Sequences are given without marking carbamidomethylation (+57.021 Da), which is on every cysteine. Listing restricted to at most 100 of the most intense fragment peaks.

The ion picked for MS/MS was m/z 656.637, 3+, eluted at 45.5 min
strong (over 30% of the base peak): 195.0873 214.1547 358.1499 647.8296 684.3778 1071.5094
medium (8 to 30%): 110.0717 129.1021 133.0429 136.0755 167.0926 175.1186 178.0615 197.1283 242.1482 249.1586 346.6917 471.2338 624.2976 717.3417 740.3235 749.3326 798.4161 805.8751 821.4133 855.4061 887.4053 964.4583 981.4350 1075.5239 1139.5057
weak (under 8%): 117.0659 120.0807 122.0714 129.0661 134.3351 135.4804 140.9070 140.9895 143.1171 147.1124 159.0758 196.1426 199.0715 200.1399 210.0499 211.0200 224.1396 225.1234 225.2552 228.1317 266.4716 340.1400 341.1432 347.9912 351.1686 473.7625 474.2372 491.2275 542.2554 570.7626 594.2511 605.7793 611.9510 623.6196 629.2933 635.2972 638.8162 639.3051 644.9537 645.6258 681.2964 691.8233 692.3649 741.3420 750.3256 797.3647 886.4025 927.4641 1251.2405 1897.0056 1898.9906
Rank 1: GHYLN[Deamidated]ATAGTCEEM[Oxidation]LKR (prob. 0.98)
Mods: deamidation on N5 and oxidation on M14
Calculated mass: 1966.8877 Da
Explained intensity: 41%
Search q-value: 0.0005
Species: Marchantia polymorpha
Measured neutral mass: 1966.889 Da
Order taken from the database: G1-H2, A6-T7, E13-K16
Identified fragments: 110.07 H immonium | 133.04 C(cam) immonium | 136.08 Y immonium | 167.09 a2 | 175.12 y1 | 195.09 b2 | 200.14 y3-NH3^2 | 340.14 b3-H2O | 346.69 y5^2 | 358.15 b3 | 471.23 b4 | 491.23 y7^2 | 605.78 y10^2 | 635.30 precursor-CH4SO^3 | 691.82 y12^2 | 692.36 y5 | 740.32 b7-H2O | 749.33 y13^2 | 797.36 y14-NH3^2 | 805.88 y14^2 | 821.41 y6 | 855.41 y15-CH4SO^2 | 886.40 b9 | 887.41 y15^2 | 981.44 y7 | 1139.51 y9

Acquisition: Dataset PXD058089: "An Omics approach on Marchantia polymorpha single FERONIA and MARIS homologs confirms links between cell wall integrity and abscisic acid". The origin of the sample is Marchantia polymorpha. Experimental condition: run type: fraction series; material: thallus with rhizoids; pooled conditions: Tak-1, Tak-2, Mpfer-1, Mpmri-1; extract: strong cation exchange fractionation; fraction: SCX fraction 8. The protease here was trypsin. The instrument was Q Exactive Plus, and the fragmentation method was HCD.